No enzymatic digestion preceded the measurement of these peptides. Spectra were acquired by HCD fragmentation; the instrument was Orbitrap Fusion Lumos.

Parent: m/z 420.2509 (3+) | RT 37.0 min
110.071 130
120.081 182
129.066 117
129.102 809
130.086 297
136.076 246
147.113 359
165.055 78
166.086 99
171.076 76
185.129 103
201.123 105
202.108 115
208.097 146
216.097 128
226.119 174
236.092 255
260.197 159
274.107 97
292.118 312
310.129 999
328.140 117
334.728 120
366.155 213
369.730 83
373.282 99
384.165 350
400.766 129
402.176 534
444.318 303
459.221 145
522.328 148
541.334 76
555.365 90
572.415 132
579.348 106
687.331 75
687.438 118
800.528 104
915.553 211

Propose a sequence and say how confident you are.
TNKDLDKALLK
Assignment confidence: 99%

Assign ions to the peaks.
129.102: y1-H2O, 130.086: y1-NH3, 147.113: y1, 216.097: b2, 260.197: y2, 373.282: y3, 400.766: y7++, 444.318: y4, 459.221: b4, 522.328: y9++, 572.415: y5, 579.348: y10++, 687.331: b6, 687.438: y6, 800.528: y7, 915.553: y8

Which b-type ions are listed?
b2, b4 and b6.